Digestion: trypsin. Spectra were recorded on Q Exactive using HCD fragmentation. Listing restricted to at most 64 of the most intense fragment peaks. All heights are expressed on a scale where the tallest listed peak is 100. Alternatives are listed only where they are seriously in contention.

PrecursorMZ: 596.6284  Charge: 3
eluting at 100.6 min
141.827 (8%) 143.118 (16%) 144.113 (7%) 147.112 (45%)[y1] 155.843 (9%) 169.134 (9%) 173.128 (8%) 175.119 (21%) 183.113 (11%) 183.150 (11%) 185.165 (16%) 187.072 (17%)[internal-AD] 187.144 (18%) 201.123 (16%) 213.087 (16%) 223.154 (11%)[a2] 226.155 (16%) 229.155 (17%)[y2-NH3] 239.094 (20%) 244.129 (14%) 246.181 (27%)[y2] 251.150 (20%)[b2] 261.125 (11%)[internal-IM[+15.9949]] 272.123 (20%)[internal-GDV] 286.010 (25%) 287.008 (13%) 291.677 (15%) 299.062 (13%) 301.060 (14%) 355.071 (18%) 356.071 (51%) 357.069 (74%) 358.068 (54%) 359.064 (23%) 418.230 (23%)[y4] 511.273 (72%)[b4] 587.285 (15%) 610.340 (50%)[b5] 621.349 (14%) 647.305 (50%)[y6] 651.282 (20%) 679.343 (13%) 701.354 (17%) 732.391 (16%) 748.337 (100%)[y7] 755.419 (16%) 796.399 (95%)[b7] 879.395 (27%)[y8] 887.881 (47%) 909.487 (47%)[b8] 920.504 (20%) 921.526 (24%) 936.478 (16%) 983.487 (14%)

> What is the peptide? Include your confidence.
* HIM[+15.9949]LVADLMTNDGDVK (99%)

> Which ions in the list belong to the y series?
y1, y2, y4, y6, y7 and y8.